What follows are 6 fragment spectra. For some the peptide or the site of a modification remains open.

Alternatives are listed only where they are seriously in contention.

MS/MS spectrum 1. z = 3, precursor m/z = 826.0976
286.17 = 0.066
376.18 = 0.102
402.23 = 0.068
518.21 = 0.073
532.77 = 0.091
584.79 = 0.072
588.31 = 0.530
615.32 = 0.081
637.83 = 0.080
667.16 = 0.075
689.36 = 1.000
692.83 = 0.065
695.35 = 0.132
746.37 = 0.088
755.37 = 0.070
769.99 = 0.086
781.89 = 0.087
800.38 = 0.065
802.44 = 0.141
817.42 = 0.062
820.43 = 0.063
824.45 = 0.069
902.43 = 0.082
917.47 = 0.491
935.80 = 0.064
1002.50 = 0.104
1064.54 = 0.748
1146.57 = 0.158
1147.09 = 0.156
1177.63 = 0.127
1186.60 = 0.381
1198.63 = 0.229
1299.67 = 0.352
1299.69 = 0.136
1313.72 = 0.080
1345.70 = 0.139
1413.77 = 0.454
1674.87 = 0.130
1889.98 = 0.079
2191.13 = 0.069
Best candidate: AITPPHPASQAN(deam)IIFDITEGNLR [favoured]; alternatively AITPPHPASQ(deam)ANIIFDITEGNLR [outside chance]
Fragment assignments, taking the likeliest candidate: {"b3": 286.17, "internal IFD": 376.18, "y9^2": 532.77, "b12-18^2": 584.79, "y5": 588.31, "y6": 689.36, "y7": 802.44, "precursor-17^3": 820.43, "y8": 917.47, "y9": 1064.54, "y21^2": 1146.57, "y10": 1177.63, "b12": 1186.60, "b13": 1299.67, "b16": 1674.87, "y20": 2191.13}

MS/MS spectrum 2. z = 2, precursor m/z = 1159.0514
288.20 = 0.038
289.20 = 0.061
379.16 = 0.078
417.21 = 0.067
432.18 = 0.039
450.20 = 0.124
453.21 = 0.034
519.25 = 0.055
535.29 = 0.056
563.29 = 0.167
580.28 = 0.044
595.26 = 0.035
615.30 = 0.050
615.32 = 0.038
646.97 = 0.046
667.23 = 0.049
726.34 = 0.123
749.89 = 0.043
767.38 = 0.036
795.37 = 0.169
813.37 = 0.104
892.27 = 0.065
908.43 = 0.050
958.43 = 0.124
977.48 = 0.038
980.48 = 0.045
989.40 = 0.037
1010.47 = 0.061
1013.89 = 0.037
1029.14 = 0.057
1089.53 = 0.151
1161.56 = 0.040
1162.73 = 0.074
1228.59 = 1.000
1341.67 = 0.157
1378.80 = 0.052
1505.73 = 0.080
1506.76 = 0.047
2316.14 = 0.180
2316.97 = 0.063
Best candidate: SYQALYSYIPQNDDELELR [probable]
Mods: none
Elemental formula: C103H153N25O36
Calculated mass: 2316.0910 Da
Share of listed intensity explained: 60%
Bonds covered: 8 of 18
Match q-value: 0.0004
Order not shown by the fragments: S1-Q3, P10-E17, L18-R19
Fragment assignments: {"y2": 288.20, "b3": 379.16, "b4-18": 432.18, "b4": 450.20, "b5": 563.29, "b6": 726.34, "b7-18": 795.37, "b7": 813.37, "b8-18": 958.43, "b9": 1089.53, "y10": 1228.59, "y11": 1341.67}

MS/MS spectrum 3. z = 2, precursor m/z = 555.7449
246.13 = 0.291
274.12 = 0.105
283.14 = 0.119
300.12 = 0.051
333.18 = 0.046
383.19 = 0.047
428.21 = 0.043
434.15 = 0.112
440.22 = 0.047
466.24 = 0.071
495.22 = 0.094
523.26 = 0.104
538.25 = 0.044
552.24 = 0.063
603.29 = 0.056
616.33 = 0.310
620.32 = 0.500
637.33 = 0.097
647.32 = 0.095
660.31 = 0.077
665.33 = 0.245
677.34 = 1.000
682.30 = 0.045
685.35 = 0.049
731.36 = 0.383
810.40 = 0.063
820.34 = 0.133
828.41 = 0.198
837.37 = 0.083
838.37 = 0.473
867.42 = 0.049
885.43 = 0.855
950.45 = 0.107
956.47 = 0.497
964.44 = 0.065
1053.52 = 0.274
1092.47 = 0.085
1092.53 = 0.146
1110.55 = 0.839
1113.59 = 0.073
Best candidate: C(cam)IC(cam)GPGYQR [secure]
Mods: carbamidomethylation on C1 and carbamidomethylation on C3
Elemental formula: C45H71N15O14S2
Calculated mass: 1109.4746 Da
Share of listed intensity explained: 33%
Bonds covered: 6 of 8
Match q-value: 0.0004
Order not shown by the fragments: Y7-R9
Fragment assignments: {"a2": 246.13, "b2": 274.12, "b3": 434.15, "y3": 466.24, "y4": 523.26, "y5-17": 603.29, "y5": 620.32, "y6-17": 660.31, "y6": 677.34, "y7-17": 820.34, "y7": 837.37, "y8": 950.45}

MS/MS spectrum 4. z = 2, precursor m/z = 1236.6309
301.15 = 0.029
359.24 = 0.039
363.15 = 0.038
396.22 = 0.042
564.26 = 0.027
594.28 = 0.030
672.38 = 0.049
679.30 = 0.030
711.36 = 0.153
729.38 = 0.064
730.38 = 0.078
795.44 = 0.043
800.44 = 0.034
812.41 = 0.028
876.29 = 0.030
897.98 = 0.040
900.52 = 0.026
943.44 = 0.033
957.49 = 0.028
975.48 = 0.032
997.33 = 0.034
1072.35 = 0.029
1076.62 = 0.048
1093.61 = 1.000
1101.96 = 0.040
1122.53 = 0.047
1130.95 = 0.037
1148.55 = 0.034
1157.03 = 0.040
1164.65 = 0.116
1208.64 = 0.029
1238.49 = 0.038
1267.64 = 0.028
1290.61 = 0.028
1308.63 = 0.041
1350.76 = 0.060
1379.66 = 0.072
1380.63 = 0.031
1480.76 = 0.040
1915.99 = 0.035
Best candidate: NVSIN(deam)TVTYEWAPPVQNQALAR [favoured]
Fragment assignments: {"b3": 301.15, "y3": 359.24, "b4-18": 396.22, "y6": 672.38, "b7-18": 711.36, "b7": 729.38, "y7": 800.44, "b8-18": 812.41, "b9-18": 975.48, "y10": 1093.61, "b10": 1122.53, "y11": 1164.65, "b11-18": 1290.61, "b11": 1308.63, "b12": 1379.66}

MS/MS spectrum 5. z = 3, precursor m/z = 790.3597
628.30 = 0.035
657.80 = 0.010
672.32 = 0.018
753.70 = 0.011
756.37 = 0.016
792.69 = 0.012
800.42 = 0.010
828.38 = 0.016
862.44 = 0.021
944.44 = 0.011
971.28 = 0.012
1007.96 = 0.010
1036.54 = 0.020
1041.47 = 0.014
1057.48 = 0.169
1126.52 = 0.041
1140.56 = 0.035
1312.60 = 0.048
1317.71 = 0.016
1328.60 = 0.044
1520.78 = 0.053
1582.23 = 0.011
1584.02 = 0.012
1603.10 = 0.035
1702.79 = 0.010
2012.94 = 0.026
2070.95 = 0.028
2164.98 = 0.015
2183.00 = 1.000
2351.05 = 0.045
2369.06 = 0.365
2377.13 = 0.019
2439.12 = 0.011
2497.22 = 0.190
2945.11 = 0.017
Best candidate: GEP(ox)GP(ox)GGRPGFP(ox)GTP(ox)GMQGPP(ox)GER [outside chance]; alternatively GEP(ox)GPGGRP(ox)GFP(ox)GTP(ox)GMQGPP(ox)GER [outside chance]; alternatively GEP(ox)GP(ox)GGRP(ox)GFP(ox)GTPGMQGPP(ox)GER [outside chance]
Fragment assignments, taking the likeliest candidate: {"y6": 628.30, "y7": 756.37, "y9": 944.44, "b11": 1041.47, "y10": 1057.48, "b14": 1312.60, "y13": 1328.60, "y20": 2012.94, "y22-18": 2164.98, "y22": 2183.00, "precursor": 2369.06}

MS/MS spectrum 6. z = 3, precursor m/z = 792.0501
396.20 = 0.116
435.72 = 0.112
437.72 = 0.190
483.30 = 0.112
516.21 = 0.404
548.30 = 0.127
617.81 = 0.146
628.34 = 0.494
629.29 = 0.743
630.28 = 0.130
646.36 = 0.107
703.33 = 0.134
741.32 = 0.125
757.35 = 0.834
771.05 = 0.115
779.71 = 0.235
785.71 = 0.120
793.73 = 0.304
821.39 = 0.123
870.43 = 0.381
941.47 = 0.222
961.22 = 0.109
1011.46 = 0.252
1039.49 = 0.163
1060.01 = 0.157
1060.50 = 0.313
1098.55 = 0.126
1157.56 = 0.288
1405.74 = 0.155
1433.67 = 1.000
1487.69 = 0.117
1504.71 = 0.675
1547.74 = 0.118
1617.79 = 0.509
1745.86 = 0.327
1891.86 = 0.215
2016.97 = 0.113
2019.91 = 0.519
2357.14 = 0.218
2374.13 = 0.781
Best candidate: VGVVQYSHEGTFEAIQLD(-h2o)DER [uncertain]; alternatively VGVVQYSHEGTFEAIQLDD(-h2o)ER [uncertain]; alternatively VGVVQYSHEGTFEAIQLDDE(-h2o)R [outside chance]
Fragment assignments, taking the likeliest candidate: {"y7^2": 435.72, "b5": 483.30, "y4": 516.21, "b6-18": 628.34, "y5": 629.29, "b6": 646.36, "y6": 757.35, "y14^2": 821.39, "b8": 870.43, "y8": 941.47, "b10-17": 1039.49, "y18^2": 1060.01, "b11": 1157.56, "b13": 1433.67, "b14-17": 1487.69, "b14": 1504.71, "b15": 1617.79, "b16": 1745.86, "y16": 1891.86, "y17": 2019.91, "precursor": 2374.13}

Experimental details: This one is from Homo sapiens. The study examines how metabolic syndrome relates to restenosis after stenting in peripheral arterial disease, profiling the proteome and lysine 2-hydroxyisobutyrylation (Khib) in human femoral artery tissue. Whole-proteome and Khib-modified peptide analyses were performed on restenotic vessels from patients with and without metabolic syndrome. The peptides come from proteins digested with trypsin. Spectrometer: timsTOF Pro. These are deconvoluted peaks, so an ion of higher charge, the precursor included, can appear at its 1+ m/z.